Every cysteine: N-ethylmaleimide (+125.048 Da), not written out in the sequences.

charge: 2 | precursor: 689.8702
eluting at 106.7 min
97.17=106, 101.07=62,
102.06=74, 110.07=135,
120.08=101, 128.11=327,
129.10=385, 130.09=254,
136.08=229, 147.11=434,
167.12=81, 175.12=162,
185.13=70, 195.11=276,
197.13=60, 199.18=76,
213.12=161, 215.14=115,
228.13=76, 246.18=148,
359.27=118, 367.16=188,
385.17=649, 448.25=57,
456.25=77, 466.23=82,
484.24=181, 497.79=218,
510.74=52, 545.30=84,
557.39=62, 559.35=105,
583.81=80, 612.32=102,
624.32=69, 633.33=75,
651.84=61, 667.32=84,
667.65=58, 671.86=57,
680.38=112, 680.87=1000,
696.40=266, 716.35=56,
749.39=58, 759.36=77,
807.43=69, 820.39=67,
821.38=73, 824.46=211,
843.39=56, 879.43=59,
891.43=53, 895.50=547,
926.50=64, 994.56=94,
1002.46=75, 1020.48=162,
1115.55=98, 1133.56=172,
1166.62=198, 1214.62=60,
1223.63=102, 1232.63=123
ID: (ac)-IGGDVAQHAELVK 55%
Identified fragments:
97.17=106 none, 101.07=62 immonium Q,
102.06=74 immonium E, 110.07=135 immonium H,
120.08=101 none, 128.11=327 a1,
129.10=385 y1-H2O, 130.09=254 y1-NH3,
136.08=229 none, 147.11=434 y1,
167.12=81 none, 175.12=162 none,
185.13=70 a2, 195.11=276 b2-H2O,
197.13=60 none, 199.18=76 none,
213.12=161 b2, 215.14=115 none,
228.13=76 none, 246.18=148 y2,
359.27=118 y3, 367.16=188 b4-H2O,
385.17=649 b4, 448.25=57 y8 2+,
456.25=77 a5, 466.23=82 b5-H2O,
484.24=181 b5, 497.79=218 y9 2+,
510.74=52 b10 2+, 545.30=84 none,
557.39=62 none, 559.35=105 y5,
583.81=80 y11 2+, 612.32=102 y12 2+,
624.32=69 none, 633.33=75 none,
651.84=61 none, 667.32=84 none,
667.65=58 none, 671.86=57 none,
680.38=112 none, 680.87=1000 precursor-H2O 2+,
696.40=266 y6, 716.35=56 none,
749.39=58 none, 759.36=77 none,
807.43=69 y7-NH3, 820.39=67 b8,
821.38=73 none, 824.46=211 y7,
843.39=56 none, 879.43=59 none,
891.43=53 b9, 895.50=547 y8,
926.50=64 none, 994.56=94 y9,
1002.46=75 b10-H2O, 1020.48=162 b10,
1115.55=98 b11-H2O, 1133.56=172 b11,
1166.62=198 y11, 1214.62=60 b12-H2O,
1223.63=102 y12, 1232.63=123 b12

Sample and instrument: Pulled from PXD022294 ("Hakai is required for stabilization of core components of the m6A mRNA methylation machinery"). The biological source of the sample is Drosophila melanogaster. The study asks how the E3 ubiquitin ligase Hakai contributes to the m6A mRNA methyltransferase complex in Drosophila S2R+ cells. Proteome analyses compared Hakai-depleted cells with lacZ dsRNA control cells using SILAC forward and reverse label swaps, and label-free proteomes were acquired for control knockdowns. Conditions of this sample: strain: S2R+; material: cells; genotype: control knockdown (lacZ dsRNA). Protease: trypsin. MS/MS on Q Exactive Plus, fragmentation by HCD.